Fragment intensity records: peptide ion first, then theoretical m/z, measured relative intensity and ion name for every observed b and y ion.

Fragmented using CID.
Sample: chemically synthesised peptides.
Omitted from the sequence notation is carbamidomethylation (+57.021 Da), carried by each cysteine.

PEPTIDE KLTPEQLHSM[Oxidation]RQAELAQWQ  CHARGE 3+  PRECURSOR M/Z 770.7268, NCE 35
mz=242.186 int=3 <b2+>
mz=285.168 int=1 <b5++>
mz=333.156 int=42 <y2+>
mz=343.234 int=6 <b3+>
mz=349.198 int=1 <b6++>
mz=440.287 int=3 <b4+>
mz=461.214 int=9 <y3+>
mz=474.269 int=6 <b8++>
mz=532.251 int=10 <y4+>
mz=565.291 int=2 <y9++>
mz=569.329 int=5 <b5+>
mz=638.809 int=5 <y10++>
mz=645.336 int=13 <y5+>
mz=669.353 int=7 <b11++>
mz=682.325 int=8 <y11++>
mz=733.383 int=8 <b12++>
mz=750.854 int=13 <y12++>
mz=774.378 int=1 <y6+>
mz=807.396 int=2 <y13++>
mz=810.472 int=4 <b7+>
mz=833.422 int=31 <b14++>
mz=845.415 int=2 <y7+>
mz=871.426 int=2 <y14++>
mz=925.483 int=100 <b16++>
mz=947.531 int=5 <b8+>
mz=973.474 int=4 <y8+>
mz=984.473 int=42 <y16++>
mz=1034.997 int=60 <y17++>
mz=1129.575 int=4 <y9+>
mz=1181.598 int=1 <b10+>
mz=1276.610 int=1 <y10+>
mz=1337.699 int=1 <b11+>
mz=1363.642 int=2 <y11+>
mz=1536.795 int=1 <b13+>
mz=1613.785 int=1 <y13+>
mz=1665.838 int=1 <b14+>

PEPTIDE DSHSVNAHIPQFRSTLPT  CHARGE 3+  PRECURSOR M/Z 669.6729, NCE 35
mz=203.066 int=1 <b2+>
mz=214.082 int=1 <b4++>
mz=217.118 int=15 <y2+>
mz=330.202 int=2 <y3+>
mz=340.125 int=2 <b3+>
mz=356.156 int=1 <b7++>
mz=411.229 int=29 <y7++>
mz=424.686 int=52 <b8++>
mz=427.157 int=2 <b4+>
mz=431.250 int=1 <y4+>
mz=481.228 int=51 <b9++>
mz=518.282 int=1 <y5+>
mz=523.785 int=53 <y9++>
mz=526.226 int=2 <b5+>
mz=529.754 int=2 <b10++>
mz=580.327 int=7 <y10++>
mz=593.784 int=6 <b11++>
mz=640.269 int=3 <b6+>
mz=648.857 int=15 <y11++>
mz=674.383 int=1 <y6+>
mz=684.375 int=2 <y12++>
mz=711.306 int=10 <b7+>
mz=741.397 int=6 <y13++>
mz=745.368 int=1 <b13++>
mz=788.884 int=1 <b14++>
mz=790.931 int=7 <y14++>
mz=821.452 int=7 <y7+>
mz=834.447 int=25 <y15++>
mz=839.408 int=7 <b15++>
mz=848.365 int=17 <b8+>
mz=895.950 int=100 <b16++>
mz=902.976 int=3 <y16++>
mz=944.477 int=7 <b17++>
mz=946.492 int=1 <y17++>
mz=949.510 int=3 <y8+>
mz=961.449 int=27 <b9+>
mz=1046.563 int=78 <y9+>
mz=1058.501 int=1 <b10+>
mz=1159.647 int=3 <y10+>
mz=1186.560 int=1 <b11+>
mz=1296.706 int=1 <y11+>
mz=1333.628 int=1 <b12+>

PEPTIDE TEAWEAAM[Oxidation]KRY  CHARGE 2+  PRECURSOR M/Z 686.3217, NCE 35
mz=231.098 int=7 <b2+>
mz=302.135 int=8 <b3+>
mz=338.182 int=6 <y2+>
mz=378.197 int=1 <y6++>
mz=442.718 int=3 <y7++>
mz=466.277 int=6 <y3+>
mz=488.214 int=11 <b4+>
mz=517.734 int=2 <b9++>
mz=535.758 int=16 <y8++>
mz=571.277 int=45 <y9++>
mz=595.785 int=100 <b10++>
mz=613.313 int=6 <y4+>
mz=617.257 int=6 <b5+>
mz=635.798 int=5 <y10++>
mz=688.294 int=1 <b6+>
mz=755.387 int=19 <y6+>
mz=759.331 int=3 <b7+>
mz=884.429 int=19 <y7+>
mz=906.366 int=2 <b8+>
mz=1034.461 int=1 <b9+>
mz=1070.509 int=12 <y8+>
mz=1141.546 int=6 <y9+>
mz=1190.562 int=4 <b10+>
mz=1270.589 int=1 <y10+>

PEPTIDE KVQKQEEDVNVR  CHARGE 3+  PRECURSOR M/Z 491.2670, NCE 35
mz=175.119 int=4 <y1+>
mz=228.171 int=5 <b2+>
mz=242.666 int=1 <b4++>
mz=244.153 int=1 <y4++>
mz=274.187 int=5 <y2+>
mz=301.666 int=1 <y5++>
mz=306.695 int=1 <b5++>
mz=356.229 int=8 <b3+>
mz=366.188 int=1 <y6++>
mz=371.216 int=5 <b6++>
mz=388.230 int=21 <y3+>
mz=430.709 int=1 <y7++>
mz=435.738 int=7 <b7++>
mz=484.324 int=10 <b4+>
mz=487.299 int=7 <y4+>
mz=494.738 int=1 <y8++>
mz=542.785 int=3 <b9++>
mz=558.786 int=21 <y9++>
mz=599.807 int=2 <b10++>
mz=602.326 int=31 <y5+>
mz=612.383 int=2 <b5+>
mz=622.815 int=29 <y10++>
mz=649.341 int=2 <b11++>
mz=672.349 int=100 <y11++>
mz=731.368 int=16 <y6+>
mz=741.425 int=2 <b6+>
mz=860.411 int=10 <y7+>
mz=870.468 int=1 <b7+>
mz=985.495 int=1 <b8+>
mz=988.469 int=6 <y8+>
mz=1084.563 int=1 <b9+>
mz=1116.564 int=2 <y9+>
mz=1198.606 int=1 <b10+>

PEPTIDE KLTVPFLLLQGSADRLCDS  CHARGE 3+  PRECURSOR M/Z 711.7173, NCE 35
mz=221.077 int=4 <y2+>
mz=242.186 int=1 <b2+>
mz=270.181 int=1 <b5++>
mz=343.234 int=1 <b3+>
mz=343.715 int=1 <b6++>
mz=381.107 int=14 <y3+>
mz=383.163 int=1 <y6++>
mz=400.257 int=1 <b7++>
mz=418.682 int=1 <y7++>
mz=442.302 int=9 <b4+>
mz=456.799 int=2 <b8++>
mz=462.198 int=1 <y8++>
mz=490.709 int=3 <y9++>
mz=494.192 int=7 <y4+>
mz=513.341 int=5 <b9++>
mz=539.355 int=1 <b5+>
mz=554.738 int=4 <y10++>
mz=577.371 int=5 <b10++>
mz=605.882 int=3 <b11++>
mz=611.280 int=3 <y11++>
mz=649.398 int=3 <b12++>
mz=650.293 int=5 <y5+>
mz=667.822 int=4 <y12++>
mz=684.916 int=8 <b13++>
mz=686.424 int=3 <b6+>
mz=742.430 int=5 <b14++>
mz=765.320 int=11 <y6+>
mz=797.898 int=1 <y14++>
mz=799.508 int=4 <b7+>
mz=820.480 int=34 <b15++>
mz=836.357 int=6 <y7+>
mz=846.425 int=7 <y15++>
mz=877.022 int=100 <b16++>
mz=895.959 int=1 <y16++>
mz=912.592 int=9 <b8+>
mz=923.389 int=5 <y8+>
mz=946.483 int=1 <y17++>
mz=957.037 int=76 <b17++>
mz=980.410 int=11 <y9+>
mz=1003.025 int=2 <y18++>
mz=1014.551 int=14 <b18++>
mz=1025.676 int=4 <b9+>
mz=1108.469 int=3 <y10+>
mz=1153.734 int=2 <b10+>
mz=1210.756 int=1 <b11+>
mz=1221.553 int=1 <y11+>
mz=1297.788 int=1 <b12+>
mz=1334.637 int=1 <y12+>

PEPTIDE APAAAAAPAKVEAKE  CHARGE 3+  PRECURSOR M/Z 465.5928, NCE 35
mz=148.060 int=1 <y1+>
mz=169.097 int=12 <b2+>
mz=174.100 int=1 <y3++>
mz=240.134 int=11 <b3+>
mz=276.155 int=1 <y2+>
mz=288.155 int=1 <y5++>
mz=311.171 int=10 <b4+>
mz=347.193 int=9 <y3+>
mz=352.203 int=1 <y6++>
mz=382.208 int=7 <b5+>
mz=387.721 int=1 <y7++>
mz=410.737 int=1 <b10++>
mz=436.248 int=17 <y8++>
mz=453.246 int=6 <b6+>
mz=460.272 int=1 <b11++>
mz=471.766 int=4 <y9++>
mz=476.235 int=2 <y4+>
mz=507.285 int=18 <y10++>
mz=524.283 int=7 <b7+>
mz=542.803 int=37 <y11++>
mz=560.311 int=1 <b13++>
mz=575.304 int=4 <y5+>
mz=578.322 int=37 <y12++>
mz=613.841 int=100 <y13++>
mz=621.336 int=1 <b8+>
mz=624.359 int=5 <b14++>
mz=662.367 int=17 <y14++>
mz=692.373 int=2 <b9+>
mz=703.398 int=1 <y6+>
mz=774.436 int=1 <y7+>
mz=820.468 int=1 <b10+>
mz=871.488 int=8 <y8+>
mz=919.536 int=1 <b11+>
mz=942.525 int=1 <y9+>
mz=1013.563 int=1 <y10+>
mz=1048.579 int=1 <b12+>
mz=1084.600 int=1 <y11+>
mz=1119.616 int=1 <b13+>
mz=1155.637 int=1 <y12+>

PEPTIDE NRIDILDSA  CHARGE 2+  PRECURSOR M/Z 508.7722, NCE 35
mz=177.087 int=12 <y2+>
mz=250.135 int=1 <b4++>
mz=271.151 int=5 <b2+>
mz=292.114 int=15 <y3+>
mz=306.677 int=1 <b5++>
mz=363.219 int=3 <b6++>
mz=384.235 int=4 <b3+>
mz=405.198 int=14 <y4+>
mz=420.732 int=8 <b7++>
mz=451.751 int=1 <y8++>
mz=464.248 int=100 <b8++>
mz=518.282 int=2 <y5+>
mz=612.346 int=38 <b5+>
mz=633.309 int=2 <y6+>
mz=725.430 int=48 <b6+>
mz=746.393 int=3 <y7+>
mz=840.457 int=33 <b7+>
mz=902.494 int=1 <y8+>
mz=927.489 int=2 <b8+>

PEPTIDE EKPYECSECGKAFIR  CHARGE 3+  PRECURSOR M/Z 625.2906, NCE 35
mz=175.119 int=1 <y1+>
mz=218.139 int=1 <y3++>
mz=258.145 int=1 <b2+>
mz=288.203 int=1 <y2+>
mz=317.705 int=1 <y5++>
mz=324.155 int=1 <b5++>
mz=346.216 int=1 <y6++>
mz=355.198 int=1 <b3+>
mz=404.171 int=1 <b6++>
mz=426.231 int=3 <y7++>
mz=435.271 int=1 <y3+>
mz=490.753 int=1 <y8++>
mz=506.309 int=3 <y4+>
mz=512.208 int=1 <b8++>
mz=518.261 int=1 <b4+>
mz=534.269 int=2 <y9++>
mz=592.223 int=1 <b9++>
mz=614.284 int=5 <y10++>
mz=620.734 int=1 <b10++>
mz=634.404 int=1 <y5+>
mz=647.304 int=1 <b5+>
mz=678.805 int=5 <y11++>
mz=684.782 int=1 <b11++>
mz=691.425 int=1 <y6+>
mz=720.300 int=1 <b12++>
mz=760.337 int=4 <y12++>
mz=793.834 int=1 <b13++>
mz=807.334 int=1 <b6+>
mz=808.863 int=100 <y13++>
mz=850.376 int=1 <b14++>
mz=851.456 int=1 <y7+>
mz=894.366 int=1 <b7+>
mz=980.498 int=1 <y8+>
mz=1023.409 int=1 <b8+>
mz=1067.530 int=1 <y9+>
mz=1183.439 int=1 <b9+>
mz=1227.561 int=1 <y10+>
mz=1240.461 int=1 <b10+>
mz=1356.604 int=1 <y11+>

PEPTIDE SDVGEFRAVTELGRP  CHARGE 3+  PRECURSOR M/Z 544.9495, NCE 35
mz=165.100 int=1 <y3++>
mz=203.066 int=8 <b2+>
mz=221.642 int=1 <y4++>
mz=272.172 int=2 <y2+>
mz=286.164 int=2 <y5++>
mz=302.135 int=11 <b3+>
mz=329.193 int=55 <y3+>
mz=336.687 int=19 <y6++>
mz=359.156 int=3 <b4+>
mz=386.222 int=1 <y7++>
mz=396.188 int=3 <b7++>
mz=421.740 int=1 <y8++>
mz=431.706 int=9 <b8++>
mz=442.277 int=26 <y4+>
mz=481.241 int=68 <b9++>
mz=488.199 int=12 <b5+>
mz=499.791 int=8 <y9++>
mz=531.764 int=21 <b10++>
mz=571.320 int=17 <y5+>
mz=573.325 int=41 <y10++>
mz=596.286 int=31 <b11++>
mz=635.267 int=2 <b6+>
mz=637.846 int=19 <y11++>
mz=652.828 int=43 <b12++>
mz=666.357 int=86 <y12++>
mz=672.367 int=66 <y6+>
mz=681.338 int=5 <b13++>
mz=715.891 int=100 <y13++>
mz=759.389 int=67 <b14++>
mz=771.436 int=2 <y7+>
mz=773.405 int=4 <y14++>
mz=791.368 int=3 <b7+>
mz=842.473 int=2 <y8+>
mz=862.405 int=6 <b8+>
mz=961.474 int=10 <b9+>
mz=1062.521 int=2 <b10+>
mz=1191.564 int=2 <b11+>

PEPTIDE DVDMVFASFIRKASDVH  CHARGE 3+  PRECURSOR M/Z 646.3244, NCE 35
mz=215.103 int=4 <b2+>
mz=229.106 int=1 <y4++>
mz=255.145 int=7 <y2+>
mz=330.130 int=10 <b3+>
mz=370.172 int=1 <y3+>
mz=406.722 int=1 <y7++>
mz=457.204 int=1 <y4+>
mz=461.170 int=6 <b4+>
mz=463.264 int=1 <y8++>
mz=528.241 int=1 <y5+>
mz=536.799 int=3 <y9++>
mz=560.238 int=6 <b5+>
mz=580.315 int=3 <y10++>
mz=615.833 int=5 <y11++>
mz=656.336 int=1 <y6+>
mz=689.367 int=61 <y12++>
mz=705.366 int=1 <b12++>
mz=707.307 int=1 <b6+>
mz=738.902 int=37 <y13++>
mz=740.884 int=1 <b13++>
mz=778.344 int=1 <b7+>
mz=784.401 int=2 <b14++>
mz=804.422 int=22 <y14++>
mz=812.437 int=1 <y7+>
mz=841.914 int=49 <b15++>
mz=861.935 int=100 <y15++>
mz=865.376 int=1 <b8+>
mz=891.448 int=2 <b16++>
mz=911.469 int=1 <y16++>
mz=925.521 int=1 <y8+>
mz=1012.444 int=1 <b9+>
mz=1072.590 int=1 <y9+>
mz=1125.529 int=1 <b10+>
mz=1159.622 int=1 <y10+>
mz=1230.659 int=1 <y11+>
mz=1281.630 int=1 <b11+>
mz=1377.727 int=1 <y12+>
mz=1409.725 int=1 <b12+>
mz=1476.796 int=1 <y13+>
mz=1480.762 int=1 <b13+>
mz=1567.794 int=1 <b14+>

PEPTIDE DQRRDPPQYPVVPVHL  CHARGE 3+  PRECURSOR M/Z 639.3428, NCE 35
mz=233.145 int=1 <y4++>
mz=244.093 int=1 <b2+>
mz=269.161 int=10 <y2+>
mz=278.651 int=8 <b4++>
mz=332.213 int=1 <y6++>
mz=336.165 int=27 <b5++>
mz=368.229 int=1 <y3+>
mz=380.739 int=1 <y7++>
mz=400.194 int=2 <b3+>
mz=433.217 int=1 <b7++>
mz=462.271 int=1 <y8++>
mz=465.282 int=7 <y4+>
mz=497.247 int=1 <b8++>
mz=526.300 int=7 <y9++>
mz=556.295 int=5 <b4+>
mz=564.350 int=10 <y5+>
mz=578.778 int=3 <b9++>
mz=623.353 int=35 <y11++>
mz=627.305 int=9 <b10++>
mz=663.419 int=1 <y6+>
mz=671.322 int=28 <b5+>
mz=676.839 int=3 <b11++>
mz=680.867 int=1 <y12++>
mz=726.373 int=26 <b12++>
mz=758.917 int=2 <y13++>
mz=760.472 int=4 <y7+>
mz=768.375 int=3 <b6+>
mz=774.900 int=4 <b13++>
mz=824.434 int=100 <b14++>
mz=865.427 int=2 <b7+>
mz=892.963 int=5 <b15++>
mz=923.535 int=1 <y8+>
mz=993.486 int=1 <b8+>
mz=1051.594 int=1 <y9+>
mz=1148.646 int=1 <y10+>
mz=1156.549 int=1 <b9+>
mz=1245.699 int=9 <y11+>
mz=1360.726 int=1 <y12+>
mz=1451.739 int=1 <b12+>

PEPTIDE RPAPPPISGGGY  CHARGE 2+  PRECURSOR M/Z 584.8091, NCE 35
mz=182.081 int=12 <y1+>
mz=239.103 int=16 <y2+>
mz=254.161 int=23 <b2+>
mz=296.124 int=8 <y3+>
mz=308.682 int=3 <b6++>
mz=325.198 int=34 <b3+>
mz=353.146 int=13 <y4+>
mz=365.224 int=1 <b7++>
mz=422.251 int=16 <b4+>
mz=437.251 int=4 <b9++>
mz=440.178 int=51 <y5+>
mz=465.761 int=35 <b10++>
mz=494.272 int=83 <b11++>
mz=519.304 int=6 <b5+>
mz=553.262 int=4 <y6+>
mz=616.357 int=2 <b6+>
mz=650.314 int=5 <y7+>
mz=729.441 int=100 <b7+>
mz=747.367 int=9 <y8+>
mz=816.473 int=34 <b8+>
mz=844.420 int=40 <y9+>
mz=873.494 int=23 <b9+>
mz=915.457 int=25 <y10+>
mz=930.516 int=20 <b10+>
mz=987.537 int=23 <b11+>
mz=1012.510 int=1 <y11+>

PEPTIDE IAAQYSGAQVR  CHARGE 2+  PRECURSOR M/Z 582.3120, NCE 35
mz=175.119 int=4 <y1+>
mz=185.128 int=10 <b2+>
mz=256.166 int=9 <b3+>
mz=265.656 int=1 <y5++>
mz=274.187 int=9 <y2+>
mz=309.172 int=1 <y6++>
mz=384.224 int=15 <b4+>
mz=390.704 int=1 <y7++>
mz=402.246 int=14 <y3+>
mz=454.733 int=12 <y8++>
mz=473.283 int=12 <y4+>
mz=490.251 int=53 <y9++>
mz=525.770 int=8 <y10++>
mz=530.305 int=43 <y5+>
mz=547.287 int=22 <b5+>
mz=617.337 int=98 <y6+>
mz=634.320 int=9 <b6+>
mz=691.341 int=3 <b7+>
mz=762.378 int=8 <b8+>
mz=780.400 int=100 <y7+>
mz=890.437 int=7 <b9+>
mz=908.458 int=23 <y8+>
mz=979.496 int=30 <y9+>
mz=989.505 int=10 <b10+>
mz=1050.533 int=9 <y10+>

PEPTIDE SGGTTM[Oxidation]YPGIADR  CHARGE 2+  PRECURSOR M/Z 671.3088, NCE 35
mz=202.082 int=1 <b3+>
mz=290.146 int=5 <y2+>
mz=303.130 int=4 <b4+>
mz=361.183 int=23 <y3+>
mz=396.206 int=2 <y7++>
mz=404.178 int=3 <b5+>
mz=474.267 int=3 <y4+>
mz=520.247 int=5 <y9++>
mz=531.289 int=11 <y5+>
mz=551.213 int=11 <b6+>
mz=570.771 int=40 <y10++>
mz=599.282 int=15 <y11++>
mz=627.793 int=5 <y12++>
mz=628.341 int=100 <y6+>
mz=714.276 int=13 <b7+>
mz=791.405 int=77 <y7+>
mz=811.329 int=1 <b8+>
mz=868.351 int=4 <b9+>
mz=938.440 int=35 <y8+>
mz=981.435 int=16 <b10+>
mz=1039.488 int=16 <y9+>
mz=1052.472 int=5 <b11+>
mz=1140.535 int=5 <y10+>
mz=1167.499 int=8 <b12+>
mz=1197.557 int=1 <y11+>